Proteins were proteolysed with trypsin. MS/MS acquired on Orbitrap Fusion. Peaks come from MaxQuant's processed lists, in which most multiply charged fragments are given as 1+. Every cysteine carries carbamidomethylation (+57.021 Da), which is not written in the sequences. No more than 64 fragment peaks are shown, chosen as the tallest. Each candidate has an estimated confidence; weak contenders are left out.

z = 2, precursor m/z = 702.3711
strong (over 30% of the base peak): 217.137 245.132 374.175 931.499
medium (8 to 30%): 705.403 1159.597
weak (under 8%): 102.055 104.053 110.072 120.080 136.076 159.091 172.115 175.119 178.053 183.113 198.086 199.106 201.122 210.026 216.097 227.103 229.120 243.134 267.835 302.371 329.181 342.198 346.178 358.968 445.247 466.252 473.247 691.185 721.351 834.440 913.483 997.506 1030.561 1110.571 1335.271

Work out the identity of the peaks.
y1 +R = 175.119 | y6 = 705.403 | y7 +E = 834.440 | y8 +P = 931.499 | y8^2+ = 466.252 | y9 +V = 1030.561 | y10 +E = 1159.597 | b2 +ML = 245.132 | b3 +E = 374.175 | b4 +V = 473.247 | y8-18 = 913.483 | a2 = 217.137 | a3 = 346.178 | a4 = 445.247 | int PE-28 = 199.106 | int PE = 227.103 | int LE = 243.134 | immonium E = 102.055 | immonium M = 104.053 | immonium F = 120.080

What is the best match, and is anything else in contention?
1. MLEVPEGFVVQR | 0.99

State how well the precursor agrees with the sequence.
The calculated m/z comes out at 702.3712, for an error of -0.2 ppm.

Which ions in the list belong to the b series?
b2, b3 and b4.